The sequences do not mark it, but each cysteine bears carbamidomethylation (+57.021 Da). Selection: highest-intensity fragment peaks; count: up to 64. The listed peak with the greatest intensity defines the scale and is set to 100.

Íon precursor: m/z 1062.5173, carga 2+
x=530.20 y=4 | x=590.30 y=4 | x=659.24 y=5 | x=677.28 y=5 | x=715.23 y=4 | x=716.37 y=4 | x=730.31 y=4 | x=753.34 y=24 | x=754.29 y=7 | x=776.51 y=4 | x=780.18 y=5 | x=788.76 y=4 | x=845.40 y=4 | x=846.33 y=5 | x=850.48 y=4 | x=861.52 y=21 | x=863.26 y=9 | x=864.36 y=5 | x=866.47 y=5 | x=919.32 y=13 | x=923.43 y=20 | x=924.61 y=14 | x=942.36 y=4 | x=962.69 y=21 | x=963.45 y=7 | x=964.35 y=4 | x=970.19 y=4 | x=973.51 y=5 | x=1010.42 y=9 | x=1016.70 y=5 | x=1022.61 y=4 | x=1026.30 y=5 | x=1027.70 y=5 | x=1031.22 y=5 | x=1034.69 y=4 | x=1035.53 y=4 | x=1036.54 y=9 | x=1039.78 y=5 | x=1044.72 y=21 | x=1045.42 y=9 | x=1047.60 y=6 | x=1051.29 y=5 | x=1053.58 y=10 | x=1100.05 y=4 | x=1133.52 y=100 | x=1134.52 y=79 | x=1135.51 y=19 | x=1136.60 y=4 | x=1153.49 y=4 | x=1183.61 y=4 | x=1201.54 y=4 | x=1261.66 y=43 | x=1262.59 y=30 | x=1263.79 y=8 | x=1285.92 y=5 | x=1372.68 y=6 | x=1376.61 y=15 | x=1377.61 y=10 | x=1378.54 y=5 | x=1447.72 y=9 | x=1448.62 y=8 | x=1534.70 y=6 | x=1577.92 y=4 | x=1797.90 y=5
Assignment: SLSMEEADKPLGIYSSSPGR [99%]
Calculated monoisotopic mass: 2123.0205 Da
Error: -0.2 ppm
Bond coverage: 11 of 19
Precursor neutral mass: 2123.020 Da
Stretches of unproven order: S1-L2, M4-E6, S15-R20
Peak labels:
530.20: b5-H2O
590.30: y6
659.24: b6-H2O
677.28: b6
730.31: b7-H2O
753.34: y7
754.29: y7 iso1
845.40: b8-H2O
863.26: b8
864.36: b8 iso1
866.47: y8
919.32: y17++
923.43: y9
924.61: y9 iso1
962.69: y18++
973.51: b9-H2O
1010.42: y19-H2O++ or y19-NH3++
1036.54: y10
1053.58: precursor-H2O++
1133.52: y11
1134.52: y11 iso1
1183.61: b11-H2O
1201.54: b11
1261.66: y12
1262.59: y12 iso1
1376.61: y13
1377.61: y13 iso1
1447.72: y14
1448.62: y14 iso1
1534.70: b14

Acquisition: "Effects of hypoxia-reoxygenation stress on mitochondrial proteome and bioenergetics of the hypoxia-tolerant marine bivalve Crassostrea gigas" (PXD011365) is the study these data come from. The material is from Magallana gigas. Recorded for this sample: material: gill mitochondria; extract: phosphoprotein-enriched mitochondrial proteins. Proteins were proteolysed with trypsin. MS2 resolution: low (0.5 m/z tolerance).